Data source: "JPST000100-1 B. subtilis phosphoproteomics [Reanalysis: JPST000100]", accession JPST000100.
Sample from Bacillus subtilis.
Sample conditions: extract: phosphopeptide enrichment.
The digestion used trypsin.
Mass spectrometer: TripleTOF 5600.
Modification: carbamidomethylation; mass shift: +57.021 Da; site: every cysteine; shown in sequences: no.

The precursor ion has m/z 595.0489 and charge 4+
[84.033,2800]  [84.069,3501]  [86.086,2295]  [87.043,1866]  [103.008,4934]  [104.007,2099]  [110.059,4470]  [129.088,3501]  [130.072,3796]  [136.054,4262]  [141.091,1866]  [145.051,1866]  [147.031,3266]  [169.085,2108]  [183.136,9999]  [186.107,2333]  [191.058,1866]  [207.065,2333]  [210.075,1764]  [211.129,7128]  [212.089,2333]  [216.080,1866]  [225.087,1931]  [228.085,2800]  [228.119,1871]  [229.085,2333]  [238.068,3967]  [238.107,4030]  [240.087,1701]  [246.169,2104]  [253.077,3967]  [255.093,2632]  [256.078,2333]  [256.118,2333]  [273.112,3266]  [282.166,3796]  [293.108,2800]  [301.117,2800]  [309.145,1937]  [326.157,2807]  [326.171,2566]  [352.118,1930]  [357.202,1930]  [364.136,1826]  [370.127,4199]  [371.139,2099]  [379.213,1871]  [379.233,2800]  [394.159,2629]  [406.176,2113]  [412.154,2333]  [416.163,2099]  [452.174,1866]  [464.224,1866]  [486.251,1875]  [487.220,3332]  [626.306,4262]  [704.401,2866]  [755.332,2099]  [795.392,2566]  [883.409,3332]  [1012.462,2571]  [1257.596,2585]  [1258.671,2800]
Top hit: DGTNVPGTPPLAPLDHYEQEVK, about even, 60%
Observed mass: 2376.166 Da
Fragment ions: 486.251 y4-NH3, 487.220 b5, 795.392 y6, 1257.596 y10